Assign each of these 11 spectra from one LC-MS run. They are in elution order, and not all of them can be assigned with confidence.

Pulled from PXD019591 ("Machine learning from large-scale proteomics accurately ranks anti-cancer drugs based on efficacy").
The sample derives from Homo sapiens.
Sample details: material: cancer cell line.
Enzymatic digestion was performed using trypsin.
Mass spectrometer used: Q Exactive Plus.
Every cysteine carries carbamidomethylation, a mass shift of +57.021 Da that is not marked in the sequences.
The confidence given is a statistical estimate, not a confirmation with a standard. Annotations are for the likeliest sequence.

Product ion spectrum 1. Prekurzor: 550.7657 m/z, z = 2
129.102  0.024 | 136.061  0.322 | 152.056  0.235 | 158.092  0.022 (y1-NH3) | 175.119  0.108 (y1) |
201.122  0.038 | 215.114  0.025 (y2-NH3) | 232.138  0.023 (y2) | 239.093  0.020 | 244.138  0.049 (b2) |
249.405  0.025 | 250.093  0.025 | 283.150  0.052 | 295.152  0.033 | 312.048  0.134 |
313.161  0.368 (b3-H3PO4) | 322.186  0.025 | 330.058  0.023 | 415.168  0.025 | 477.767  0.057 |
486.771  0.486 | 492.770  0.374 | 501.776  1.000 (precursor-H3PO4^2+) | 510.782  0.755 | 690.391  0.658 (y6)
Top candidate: RSS(+79.97)PVYVGR (prob. 98%)
Protein's organism: Homo sapiens; Measured neutral mass: 1099.517 Da

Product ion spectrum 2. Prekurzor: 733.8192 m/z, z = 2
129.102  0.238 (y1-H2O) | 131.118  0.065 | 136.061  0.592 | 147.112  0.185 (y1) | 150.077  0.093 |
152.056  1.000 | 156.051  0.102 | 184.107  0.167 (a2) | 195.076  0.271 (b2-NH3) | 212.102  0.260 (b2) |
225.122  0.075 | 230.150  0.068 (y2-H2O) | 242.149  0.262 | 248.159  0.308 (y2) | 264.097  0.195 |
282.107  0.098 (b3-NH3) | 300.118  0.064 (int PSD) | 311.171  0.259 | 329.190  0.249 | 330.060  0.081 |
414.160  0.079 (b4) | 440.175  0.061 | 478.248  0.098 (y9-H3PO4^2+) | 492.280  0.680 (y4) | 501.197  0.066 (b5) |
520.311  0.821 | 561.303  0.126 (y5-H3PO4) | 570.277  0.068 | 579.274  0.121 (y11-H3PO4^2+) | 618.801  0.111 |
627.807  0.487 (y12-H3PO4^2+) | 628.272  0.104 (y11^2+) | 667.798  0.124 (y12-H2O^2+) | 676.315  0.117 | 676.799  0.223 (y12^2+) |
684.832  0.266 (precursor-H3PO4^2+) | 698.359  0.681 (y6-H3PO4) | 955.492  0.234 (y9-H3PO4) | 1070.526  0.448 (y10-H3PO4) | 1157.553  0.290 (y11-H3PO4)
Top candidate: NPSDSAVHS(+79.97)PFTK (prob. 99%)
Protein's organism: Homo sapiens; Measured neutral mass: 1465.624 Da

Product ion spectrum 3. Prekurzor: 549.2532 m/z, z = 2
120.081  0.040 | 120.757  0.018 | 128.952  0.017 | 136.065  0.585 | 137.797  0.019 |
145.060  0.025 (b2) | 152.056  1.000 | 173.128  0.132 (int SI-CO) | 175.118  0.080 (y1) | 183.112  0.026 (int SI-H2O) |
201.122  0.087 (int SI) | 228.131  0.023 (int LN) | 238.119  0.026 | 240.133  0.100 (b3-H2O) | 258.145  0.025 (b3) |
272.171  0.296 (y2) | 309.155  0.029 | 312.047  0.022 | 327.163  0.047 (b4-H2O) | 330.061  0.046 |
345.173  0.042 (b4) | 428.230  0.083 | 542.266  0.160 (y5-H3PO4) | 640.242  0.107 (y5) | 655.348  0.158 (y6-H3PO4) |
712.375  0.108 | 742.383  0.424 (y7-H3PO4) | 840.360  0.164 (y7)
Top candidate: GSISLNSS(+79.97)PR (prob. 85%) / GSISLNS(+79.97)SPR (prob. 15%)
Protein's organism: Homo sapiens; Measured neutral mass: 1096.492 Da

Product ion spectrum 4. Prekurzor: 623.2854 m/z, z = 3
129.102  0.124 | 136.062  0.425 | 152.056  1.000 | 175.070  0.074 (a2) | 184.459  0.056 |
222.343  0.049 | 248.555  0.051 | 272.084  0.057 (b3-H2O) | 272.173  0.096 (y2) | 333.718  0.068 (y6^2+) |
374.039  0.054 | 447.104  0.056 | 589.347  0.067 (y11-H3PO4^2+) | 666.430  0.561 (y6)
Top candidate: DSSSTDS(+79.97)ANEKPALIPR (prob. 15%) / DSS(+79.97)STDSANEKPALIPR (prob. 15%) / DS(+79.97)SSTDSANEKPALIPR (prob. 15%) / DSSS(+79.97)TDSANEKPALIPR (prob. 10%)
Measured neutral mass: 1866.834 Da

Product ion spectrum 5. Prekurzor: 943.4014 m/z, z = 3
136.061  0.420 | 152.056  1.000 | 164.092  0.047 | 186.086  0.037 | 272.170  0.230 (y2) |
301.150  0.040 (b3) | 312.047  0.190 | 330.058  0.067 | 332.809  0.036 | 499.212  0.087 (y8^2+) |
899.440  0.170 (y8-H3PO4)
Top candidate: TQAFQEQEQGQGQGQGEPCISST(+79.97)PR (prob. 35%) / TQAFQEQEQGQGQGQGEPCIS(+79.97)STPR (prob. 15%) / TQAFQEQEQGQGQGQGEPCISS(+79.97)TPR (prob. 10%)
Measured neutral mass: 2827.182 Da

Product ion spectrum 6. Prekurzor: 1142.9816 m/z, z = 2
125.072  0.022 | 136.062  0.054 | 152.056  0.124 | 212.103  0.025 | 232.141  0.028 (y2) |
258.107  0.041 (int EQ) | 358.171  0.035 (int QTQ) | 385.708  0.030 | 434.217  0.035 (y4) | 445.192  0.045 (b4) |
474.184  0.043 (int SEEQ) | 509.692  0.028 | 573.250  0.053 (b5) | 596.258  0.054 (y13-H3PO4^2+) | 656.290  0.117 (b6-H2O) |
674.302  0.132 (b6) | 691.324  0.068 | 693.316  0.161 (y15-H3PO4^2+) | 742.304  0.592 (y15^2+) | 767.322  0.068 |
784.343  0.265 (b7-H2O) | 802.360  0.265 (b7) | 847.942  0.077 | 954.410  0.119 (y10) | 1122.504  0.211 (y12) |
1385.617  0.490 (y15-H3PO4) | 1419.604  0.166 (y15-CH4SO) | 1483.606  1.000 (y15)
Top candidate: VSEEQTQPPS(+79.97)PAGAGM(+15.99)STAMGR (prob. 85%)
Protein's organism: Homo sapiens; Measured neutral mass: 2283.949 Da

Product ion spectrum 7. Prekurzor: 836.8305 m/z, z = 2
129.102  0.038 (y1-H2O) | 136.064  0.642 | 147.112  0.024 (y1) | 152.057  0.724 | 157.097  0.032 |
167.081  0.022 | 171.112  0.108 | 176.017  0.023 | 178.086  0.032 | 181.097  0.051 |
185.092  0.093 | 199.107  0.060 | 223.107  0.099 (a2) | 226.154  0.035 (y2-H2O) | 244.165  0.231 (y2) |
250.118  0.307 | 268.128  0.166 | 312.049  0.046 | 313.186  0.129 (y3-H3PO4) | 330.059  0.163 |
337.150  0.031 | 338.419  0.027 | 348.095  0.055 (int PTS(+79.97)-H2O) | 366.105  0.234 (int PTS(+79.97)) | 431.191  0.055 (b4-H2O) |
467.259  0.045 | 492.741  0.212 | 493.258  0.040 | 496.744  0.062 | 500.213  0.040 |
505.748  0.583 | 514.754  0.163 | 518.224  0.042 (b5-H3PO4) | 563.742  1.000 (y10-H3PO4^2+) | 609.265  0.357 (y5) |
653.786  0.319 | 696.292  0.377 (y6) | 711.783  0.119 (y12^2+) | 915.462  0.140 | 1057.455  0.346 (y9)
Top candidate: YSPTS(+79.97)PTYSPTS(+79.97)PK (prob. 80%) / YSPT(+79.97)SPTYSPTS(+79.97)PK (prob. 15%)
Protein's organism: Homo sapiens; Measured neutral mass: 1671.646 Da

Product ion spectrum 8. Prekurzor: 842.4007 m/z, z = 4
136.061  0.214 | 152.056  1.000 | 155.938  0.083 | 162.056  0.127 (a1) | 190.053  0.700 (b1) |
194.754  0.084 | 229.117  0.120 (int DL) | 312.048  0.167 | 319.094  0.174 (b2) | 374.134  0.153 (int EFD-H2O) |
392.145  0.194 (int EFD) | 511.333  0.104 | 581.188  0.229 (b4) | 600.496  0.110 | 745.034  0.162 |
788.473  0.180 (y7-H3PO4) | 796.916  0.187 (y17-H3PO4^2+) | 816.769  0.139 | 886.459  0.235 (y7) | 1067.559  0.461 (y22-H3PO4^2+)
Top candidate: (+42.01)-M(+15.99)EFDLGAALEPTSQKPGVGAGHGGDPKLS(+79.97)PHK (prob. 60%)
Measured neutral mass: 3365.574 Da

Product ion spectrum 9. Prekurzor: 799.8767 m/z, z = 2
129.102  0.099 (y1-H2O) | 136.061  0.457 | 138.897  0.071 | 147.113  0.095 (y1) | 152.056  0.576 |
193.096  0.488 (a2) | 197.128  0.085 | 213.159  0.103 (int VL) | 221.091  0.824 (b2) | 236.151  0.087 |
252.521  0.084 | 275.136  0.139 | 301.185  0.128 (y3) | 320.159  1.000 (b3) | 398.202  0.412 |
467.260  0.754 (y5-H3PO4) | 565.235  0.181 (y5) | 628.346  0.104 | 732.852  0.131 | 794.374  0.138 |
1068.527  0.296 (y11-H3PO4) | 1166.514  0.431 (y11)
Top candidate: GYVLGETSNLPS(+79.97)PGK (prob. 90%)
Protein's organism: Homo sapiens; Measured neutral mass: 1597.739 Da

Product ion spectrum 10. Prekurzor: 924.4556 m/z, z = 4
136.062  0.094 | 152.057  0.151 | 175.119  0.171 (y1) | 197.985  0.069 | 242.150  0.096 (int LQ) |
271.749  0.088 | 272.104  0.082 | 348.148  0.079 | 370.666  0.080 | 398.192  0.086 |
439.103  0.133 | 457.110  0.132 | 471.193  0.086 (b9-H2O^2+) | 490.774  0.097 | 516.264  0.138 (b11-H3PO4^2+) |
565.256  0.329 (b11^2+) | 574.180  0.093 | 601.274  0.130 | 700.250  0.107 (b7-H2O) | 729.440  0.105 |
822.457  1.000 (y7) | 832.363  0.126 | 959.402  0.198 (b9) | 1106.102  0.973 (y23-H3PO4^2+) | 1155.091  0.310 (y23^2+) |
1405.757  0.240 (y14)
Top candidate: AHSS(+79.97)PASLQLGAVSPGTLT(+79.97)PTGVVSGPAATPTAQHLR (prob. 20%) / AHS(+79.97)SPASLQLGAVSPGTLT(+79.97)PTGVVSGPAATPTAQHLR (prob. 5%) / AHSS(+79.97)PASLQLGAVSPGTLTPT(+79.97)GVVSGPAATPTAQHLR (prob. 5%) / AHSS(+79.97)PASLQLGAVSPGTLTPTGVVSGPAAT(+79.97)PTAQHLR (prob. 5%)
Measured neutral mass: 3693.793 Da

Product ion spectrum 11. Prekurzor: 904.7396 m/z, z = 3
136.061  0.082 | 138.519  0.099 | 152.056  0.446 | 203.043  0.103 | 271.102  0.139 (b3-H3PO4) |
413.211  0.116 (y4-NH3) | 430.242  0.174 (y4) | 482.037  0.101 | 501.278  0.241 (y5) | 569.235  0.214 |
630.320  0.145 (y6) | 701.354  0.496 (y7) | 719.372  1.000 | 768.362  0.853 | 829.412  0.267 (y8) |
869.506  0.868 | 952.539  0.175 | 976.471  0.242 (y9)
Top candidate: S(+79.97)NSAPLIHGLSDTS(+79.97)PVFQAEAPSAR (prob. 30%) / SNS(+79.97)APLIHGLSDTS(+79.97)PVFQAEAPSAR (prob. 20%) / SNSAPLIHGLS(+79.97)DTS(+79.97)PVFQAEAPSAR (prob. 5%) / S(+79.97)NSAPLIHGLSDT(+79.97)SPVFQAEAPSAR (prob. 5%)
Measured neutral mass: 2711.197 Da